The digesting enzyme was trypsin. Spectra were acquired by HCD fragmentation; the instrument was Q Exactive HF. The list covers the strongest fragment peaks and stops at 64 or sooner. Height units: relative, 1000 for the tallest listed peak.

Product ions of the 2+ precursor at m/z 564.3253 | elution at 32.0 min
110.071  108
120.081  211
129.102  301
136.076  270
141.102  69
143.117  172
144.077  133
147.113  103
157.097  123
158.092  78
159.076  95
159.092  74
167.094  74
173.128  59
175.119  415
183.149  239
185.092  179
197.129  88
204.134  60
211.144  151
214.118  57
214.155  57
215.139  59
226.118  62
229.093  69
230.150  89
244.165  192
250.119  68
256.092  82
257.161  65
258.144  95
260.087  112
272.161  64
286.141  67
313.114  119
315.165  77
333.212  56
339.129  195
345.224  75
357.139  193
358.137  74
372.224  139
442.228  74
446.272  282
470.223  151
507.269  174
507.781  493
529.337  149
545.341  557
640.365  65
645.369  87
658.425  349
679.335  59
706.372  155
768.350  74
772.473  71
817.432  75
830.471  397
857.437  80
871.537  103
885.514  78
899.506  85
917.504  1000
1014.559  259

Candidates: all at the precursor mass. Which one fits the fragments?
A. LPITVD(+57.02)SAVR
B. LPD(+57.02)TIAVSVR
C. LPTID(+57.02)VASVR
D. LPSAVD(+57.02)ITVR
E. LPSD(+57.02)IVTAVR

E, peptide LPSD(+57.02)IVTAVR. The b and y ion matches total 6 for A, 5 for B, 5 for C, 6 for D and 11 for E.

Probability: 90%
Assignments: 157.097 (PS-CO internal); 158.092 (y1-NH3); 175.119 (y1); 183.149 (a2); 185.092 (PS internal); 211.144 (b2); 257.161 (y2-NH3); 258.144 (D(+57.02)I-CO internal); 260.087 (SD(+57.02) internal); 272.161 (VTA internal); 286.141 (D(+57.02)I internal); 339.129 (PSD(+57.02)-H2O internal); 345.224 (y3); 357.139 (PSD(+57.02) internal); 442.228 (a4); 446.272 (y4); 470.223 (b4); 507.781 (y9 2+); 545.341 (y5); 658.425 (y6); 830.471 (y7); 917.504 (y8); 1014.559 (y9)